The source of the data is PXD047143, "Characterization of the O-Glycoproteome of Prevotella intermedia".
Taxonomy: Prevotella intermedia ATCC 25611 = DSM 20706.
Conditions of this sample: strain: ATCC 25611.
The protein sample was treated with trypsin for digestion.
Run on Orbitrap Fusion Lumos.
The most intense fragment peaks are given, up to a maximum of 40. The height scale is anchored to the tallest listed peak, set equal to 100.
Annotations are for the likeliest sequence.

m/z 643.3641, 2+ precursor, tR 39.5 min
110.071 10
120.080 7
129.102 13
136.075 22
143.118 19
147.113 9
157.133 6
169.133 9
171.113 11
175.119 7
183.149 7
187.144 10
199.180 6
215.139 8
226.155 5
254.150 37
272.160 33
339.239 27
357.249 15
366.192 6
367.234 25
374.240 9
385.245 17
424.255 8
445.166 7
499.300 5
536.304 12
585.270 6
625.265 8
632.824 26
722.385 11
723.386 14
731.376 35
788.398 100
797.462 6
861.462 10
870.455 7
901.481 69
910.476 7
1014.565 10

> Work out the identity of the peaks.
m/z 147.11: y1 +K
m/z 374.24: y3 +NI
m/z 731.38: y6 +PME
m/z 366.19: y6^2
m/z 788.40: y7 +G
m/z 901.48: y8 +I
m/z 1014.57: y9 +I
m/z 171.11: b2 +LG
m/z 272.16: b3 +T
m/z 385.25: b4 +I
m/z 129.10: y1-H2O
m/z 254.15: b3-H2O
m/z 367.23: b4-H2O
m/z 143.12: a2
m/z 357.25: a4
m/z 187.14: int. TI-CO
m/z 215.14: int. TI
m/z 585.27: int. PMENI

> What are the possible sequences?
1. LGTIIGPMENIK (confidence 0.99)

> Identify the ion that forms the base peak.
m/z 788.398, ion y7, the last 7 residues (GPMENIK), charge 1+.